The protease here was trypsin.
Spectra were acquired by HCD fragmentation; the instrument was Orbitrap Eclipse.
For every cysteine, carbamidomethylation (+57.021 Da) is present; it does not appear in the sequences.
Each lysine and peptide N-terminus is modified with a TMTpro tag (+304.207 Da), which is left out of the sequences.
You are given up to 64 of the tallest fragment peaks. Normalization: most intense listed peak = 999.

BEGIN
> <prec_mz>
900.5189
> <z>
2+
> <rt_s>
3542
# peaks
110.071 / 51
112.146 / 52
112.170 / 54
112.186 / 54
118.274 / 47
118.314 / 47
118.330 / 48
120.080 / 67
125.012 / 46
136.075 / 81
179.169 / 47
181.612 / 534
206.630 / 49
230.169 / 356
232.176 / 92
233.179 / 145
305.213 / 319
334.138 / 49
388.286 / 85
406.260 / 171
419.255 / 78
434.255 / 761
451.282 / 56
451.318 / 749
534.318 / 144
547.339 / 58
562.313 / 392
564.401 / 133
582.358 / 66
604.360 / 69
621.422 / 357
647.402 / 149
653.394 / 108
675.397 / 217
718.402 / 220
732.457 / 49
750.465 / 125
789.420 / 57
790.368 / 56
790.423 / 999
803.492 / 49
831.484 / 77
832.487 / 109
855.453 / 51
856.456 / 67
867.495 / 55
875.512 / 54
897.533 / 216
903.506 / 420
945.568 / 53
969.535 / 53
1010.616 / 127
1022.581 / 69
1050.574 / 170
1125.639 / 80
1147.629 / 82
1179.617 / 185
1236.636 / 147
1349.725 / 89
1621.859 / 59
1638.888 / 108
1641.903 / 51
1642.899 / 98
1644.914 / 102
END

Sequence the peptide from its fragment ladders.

The precursor is at m/z 900.5189, its charge is 2+, and its neutral mass is 1799.023 Da.

Stepping through the y ions from the C-terminus, beginning from water plus a proton (19.018):
y1 451.318: +432.300 = K(+304.21)
y2 564.401: +113.083 = L/I
y3 621.422: +57.021 = G
y4 750.465: +129.043 = E
y5 897.533: +147.068 = F
y6 1010.616: +113.083 = L/I
y7 1125.639: +115.023 = D
Last y ion to whole peptide (MH+): 674.39 = unidentified residues

b series, reading in from the N-terminus, initial value a proton (1.007):
b1 434.255: +433.248 = E with the terminal +304.21
b2 562.313: +128.058 = Q
b3 675.397: +113.084 = L/I
b4 790.423: +115.026 = D
b5 903.506: +113.083 = L/I
b6 1050.574: +147.068 = F
b7 1179.617: +129.043 = E
b8 1236.636: +57.019 = G
b9 1349.725: +113.089 = L/I
Last b ion to whole peptide (MH+, less water): 432.29 = K(+304.21)

Assigned peptide EQIDIFEGIK, theoretical mass 1799.033 Da. Caveat: nothing in these steps tells L from I.

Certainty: 99%
Peak assignments: {"120.08": "imm. F", "305.21": "tag ion", "334.14": "int FEG", "406.26": "a1", "434.26": "b1", "451.32": "y1", "534.32": "a2", "562.31": "b2", "564.40": "y2", "621.42": "y3", "647.40": "a3", "675.40": "b3", "732.46": "y4-H2O", "750.47": "y4", "790.42": "b4", "875.51": "a5", "897.53": "y5", "903.51": "b5", "1010.62": "y6", "1022.58": "a6", "1050.57": "b6", "1125.64": "y7", "1179.62": "b7", "1236.64": "b8", "1349.73": "b9"}